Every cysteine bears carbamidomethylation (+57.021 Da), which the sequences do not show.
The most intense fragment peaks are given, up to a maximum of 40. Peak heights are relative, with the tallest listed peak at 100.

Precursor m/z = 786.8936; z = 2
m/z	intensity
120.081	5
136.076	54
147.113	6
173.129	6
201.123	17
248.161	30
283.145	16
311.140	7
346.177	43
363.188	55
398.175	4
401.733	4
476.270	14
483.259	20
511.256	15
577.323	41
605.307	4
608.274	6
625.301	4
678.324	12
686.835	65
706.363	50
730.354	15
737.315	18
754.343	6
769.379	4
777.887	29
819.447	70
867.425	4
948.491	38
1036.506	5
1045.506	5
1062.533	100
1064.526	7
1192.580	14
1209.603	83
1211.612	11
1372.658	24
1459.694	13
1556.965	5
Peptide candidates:
  LSYFNELETIN[Deamidated]TK, 0.99
Mods: deamidation on N11
Molecular formula: C71H109N15O25
Theoretical neutral mass: 1571.7719 Da
Precursor mass error: +0.5 ppm
Protein's organism: Homo sapiens
Neutral mass: 1571.773 Da
Annotation:
imm. F: 120.081
imm. Y: 136.076
y1: 147.113
a2: 173.129
b2: 201.123
y2: 248.161
int(YF-CO): 283.145
int(YF): 311.140
b3-H2O: 346.177
y3: 363.188
y4: 476.270
a4: 483.259
b4: 511.256
y5: 577.323
y10 2+: 605.307
b5-NH3: 608.274
b5: 625.301
y11-NH3 2+: 678.324
y11 2+: 686.835
y6: 706.363
y12 2+: 730.354
b6-NH3: 737.315
b6: 754.343
parent-H2O 2+: 777.887
y7: 819.447
b7: 867.425
y8: 948.491
y9-NH3: 1045.506
y9: 1062.533
b10-H2O: 1192.580
y10: 1209.603
y11: 1372.658
y12: 1459.694

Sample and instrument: This one is from Homo sapiens. Protein cleavage by trypsin. Spectra were acquired by HCD fragmentation.